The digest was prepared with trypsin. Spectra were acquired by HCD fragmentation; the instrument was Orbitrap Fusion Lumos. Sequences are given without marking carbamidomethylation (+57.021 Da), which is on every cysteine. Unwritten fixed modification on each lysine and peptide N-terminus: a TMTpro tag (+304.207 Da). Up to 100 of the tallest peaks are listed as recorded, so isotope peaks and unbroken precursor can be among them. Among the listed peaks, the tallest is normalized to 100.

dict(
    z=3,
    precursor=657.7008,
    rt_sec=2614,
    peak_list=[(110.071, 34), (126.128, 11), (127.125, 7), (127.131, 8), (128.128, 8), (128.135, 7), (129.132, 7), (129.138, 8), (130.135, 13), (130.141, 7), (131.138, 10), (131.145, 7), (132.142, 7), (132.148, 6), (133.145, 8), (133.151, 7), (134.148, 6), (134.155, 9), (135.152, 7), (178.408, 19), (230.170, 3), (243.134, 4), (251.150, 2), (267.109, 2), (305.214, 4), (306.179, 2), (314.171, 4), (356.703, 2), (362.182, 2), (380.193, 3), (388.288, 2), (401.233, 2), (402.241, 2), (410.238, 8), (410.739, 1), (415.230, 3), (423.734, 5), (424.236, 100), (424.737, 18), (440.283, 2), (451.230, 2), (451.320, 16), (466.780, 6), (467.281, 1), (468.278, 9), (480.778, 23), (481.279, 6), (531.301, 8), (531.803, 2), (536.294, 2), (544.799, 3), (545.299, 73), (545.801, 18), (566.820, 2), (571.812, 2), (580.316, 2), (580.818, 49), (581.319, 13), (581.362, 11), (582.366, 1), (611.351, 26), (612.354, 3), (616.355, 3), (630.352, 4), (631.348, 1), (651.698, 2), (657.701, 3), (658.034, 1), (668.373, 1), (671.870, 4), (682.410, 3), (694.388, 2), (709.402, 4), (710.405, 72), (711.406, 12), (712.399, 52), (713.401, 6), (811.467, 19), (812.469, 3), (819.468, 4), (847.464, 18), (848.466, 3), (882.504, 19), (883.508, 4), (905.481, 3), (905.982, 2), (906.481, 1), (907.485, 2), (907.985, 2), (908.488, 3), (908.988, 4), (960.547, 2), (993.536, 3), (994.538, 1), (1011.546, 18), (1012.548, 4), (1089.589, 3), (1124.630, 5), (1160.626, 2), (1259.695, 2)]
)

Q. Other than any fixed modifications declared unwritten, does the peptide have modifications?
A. No reportable modification.

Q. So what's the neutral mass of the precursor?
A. 1970.081 Da, found by subtracting 1.00728 from the m/z and multiplying the difference by 3.

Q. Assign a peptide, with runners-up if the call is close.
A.
#1 YIEHLEAVTCK (0.99)

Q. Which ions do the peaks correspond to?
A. 424.236 b4^2; 545.299 b6^2; 710.405 b3; 712.399 y3; 580.818 b7^2; 110.071 imm. H; 611.351 y2; 480.778 b5^2; 811.467 y4; 882.504 y5; 424.737 b4^2+i; 545.801 b6^2+i; 847.464 b4; 1011.546 y6; 451.320 y1; 581.319 b7^2+i; 130.135 tag reporter; 711.406 b3+i; 126.128 tag reporter; 581.362 b2; 131.138 tag reporter; 134.155 tag reporter; 468.278 b1; 129.138 tag reporter; 128.128 tag reporter; 127.131 tag reporter; 133.145 tag reporter; 132.142 tag reporter; 135.152 tag reporter; 131.145 tag reporter; 133.151 tag reporter; 128.135 tag reporter; 129.132 tag reporter; 127.125 tag reporter; 130.141 tag reporter; 134.148 tag reporter; 481.279 b5^2+i; 713.401 y3+i; 132.148 tag reporter; 1124.630 y7; 671.870 b9-H2O^2; 314.171 int(LEA); 819.468 a4; 1012.548 y6+i; 630.352 b8^2; 883.508 y5+i; 243.134 int(IE); 305.214 cleaved tag; 682.410 a3; 993.536 y6-H2O; 380.193 int(IEH); 812.469 y4+i; 848.466 b4+i; 612.354 y2+i; 657.701 parent^3; 1089.589 b6; 415.230 b4-H2O^2; 571.812 b7-H2O^2; 960.547 b5; 536.294 b6-H2O^2; 1160.626 b7; 267.109 int(EH); 251.150 int(HL); 451.230 int(HLEA); 1259.695 b8; 356.703 y3^2; 306.179 y2^2; 440.283 a1; 362.182 int(IEH-H2O); 651.698 parent-H2O^3; 694.388 y3-H2O; 582.366 b2+i; 994.538 y6-H2O+i; 658.034 parent^3+i

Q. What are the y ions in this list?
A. y1, y2, y3, y4, y5, y6 and y7.

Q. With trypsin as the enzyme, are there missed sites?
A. None were missed.